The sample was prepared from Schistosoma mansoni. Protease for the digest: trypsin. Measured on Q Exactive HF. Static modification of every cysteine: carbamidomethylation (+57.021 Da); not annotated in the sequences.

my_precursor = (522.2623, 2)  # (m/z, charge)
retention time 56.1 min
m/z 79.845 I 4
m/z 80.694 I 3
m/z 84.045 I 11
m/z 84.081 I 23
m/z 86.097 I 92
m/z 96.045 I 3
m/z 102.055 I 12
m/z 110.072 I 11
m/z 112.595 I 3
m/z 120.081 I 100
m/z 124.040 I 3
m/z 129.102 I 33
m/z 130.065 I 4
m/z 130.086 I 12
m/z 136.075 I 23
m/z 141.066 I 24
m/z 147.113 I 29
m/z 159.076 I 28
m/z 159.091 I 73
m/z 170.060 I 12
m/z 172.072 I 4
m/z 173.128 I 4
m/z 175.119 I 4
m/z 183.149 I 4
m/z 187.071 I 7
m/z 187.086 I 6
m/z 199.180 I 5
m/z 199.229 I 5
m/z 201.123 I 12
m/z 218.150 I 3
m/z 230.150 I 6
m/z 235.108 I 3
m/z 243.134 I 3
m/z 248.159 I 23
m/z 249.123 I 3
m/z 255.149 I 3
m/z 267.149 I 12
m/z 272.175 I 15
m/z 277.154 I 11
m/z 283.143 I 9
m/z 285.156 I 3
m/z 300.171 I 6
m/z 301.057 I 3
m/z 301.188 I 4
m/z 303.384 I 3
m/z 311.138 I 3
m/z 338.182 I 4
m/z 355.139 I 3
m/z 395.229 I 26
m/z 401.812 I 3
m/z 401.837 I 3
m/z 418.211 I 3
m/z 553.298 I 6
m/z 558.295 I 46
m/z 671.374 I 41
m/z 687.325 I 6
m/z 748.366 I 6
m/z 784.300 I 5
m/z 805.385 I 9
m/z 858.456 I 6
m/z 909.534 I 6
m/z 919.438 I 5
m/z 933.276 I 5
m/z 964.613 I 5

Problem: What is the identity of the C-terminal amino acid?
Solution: Lysine [K].

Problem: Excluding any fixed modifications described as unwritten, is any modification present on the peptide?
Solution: None to report.

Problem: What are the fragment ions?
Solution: 147.113 = y1, 248.159 = y2, 395.229 = y3, 558.295 = y4, 671.374 = y5, 187.071 = b2, 129.102 = y1-18, 130.086 = y1-17, 230.150 = y2-18, 355.139 = b3-18, 159.076 = a2, 249.123 = internal FT, 272.175 = internal WI-28, 277.154 = internal IY, 283.143 = internal YF-28, 300.171 = internal WI, 311.138 = internal YF, 84.045 = Imm-E-18, 84.081 = Imm-K-17, 86.097 = Imm-L/I, 102.055 = Imm-E, 120.081 = Imm-F, 136.075 = Imm-Y, 159.091 = Imm-W

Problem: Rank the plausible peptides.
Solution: GEWIYFTK - 99%

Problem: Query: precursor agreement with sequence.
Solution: Against the calculated m/z of 522.2635, the error is -2.2 ppm.